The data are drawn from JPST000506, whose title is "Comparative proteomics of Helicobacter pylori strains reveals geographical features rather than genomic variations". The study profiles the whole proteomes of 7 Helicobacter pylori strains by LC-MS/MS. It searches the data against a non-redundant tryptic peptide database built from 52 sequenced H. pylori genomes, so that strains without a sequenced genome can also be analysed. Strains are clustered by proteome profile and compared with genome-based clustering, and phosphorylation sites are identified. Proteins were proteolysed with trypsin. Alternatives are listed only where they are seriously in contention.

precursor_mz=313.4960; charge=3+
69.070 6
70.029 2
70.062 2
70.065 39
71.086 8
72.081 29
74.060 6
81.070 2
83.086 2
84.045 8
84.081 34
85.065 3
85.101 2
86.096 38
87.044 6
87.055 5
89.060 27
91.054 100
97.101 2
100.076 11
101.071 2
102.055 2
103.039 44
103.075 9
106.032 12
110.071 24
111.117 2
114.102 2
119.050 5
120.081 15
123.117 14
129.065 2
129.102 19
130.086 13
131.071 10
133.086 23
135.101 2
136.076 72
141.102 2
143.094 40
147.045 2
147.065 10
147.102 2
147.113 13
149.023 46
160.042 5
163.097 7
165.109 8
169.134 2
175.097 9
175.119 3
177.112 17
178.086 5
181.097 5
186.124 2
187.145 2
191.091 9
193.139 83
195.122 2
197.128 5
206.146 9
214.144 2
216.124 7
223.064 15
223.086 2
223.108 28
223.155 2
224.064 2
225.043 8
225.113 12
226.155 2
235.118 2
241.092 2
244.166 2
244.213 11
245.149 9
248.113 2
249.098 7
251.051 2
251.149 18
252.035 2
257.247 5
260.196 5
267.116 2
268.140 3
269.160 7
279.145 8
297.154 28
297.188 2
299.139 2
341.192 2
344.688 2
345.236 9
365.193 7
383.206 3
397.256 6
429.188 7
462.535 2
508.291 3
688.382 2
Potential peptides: {"SYYQHLK": "likely, 75%"}
Measured neutral mass: 937.466 Da
Identified fragments: 136.08 [immonium Y], 86.10 [immonium L/I], 84.08 [immonium K-NH3], 223.11 [a2], 110.07 [immonium H], 129.10 [y1-H2O], 147.11 [y1], 130.09 [y1-NH3], 84.05 [immonium Q-NH3], 397.26 [y3], 74.06 [y1^2+], 260.20 [y2], 508.29 [y4-NH3], 101.07 [immonium Q], 688.38 [y5], 344.69 [y5^2+]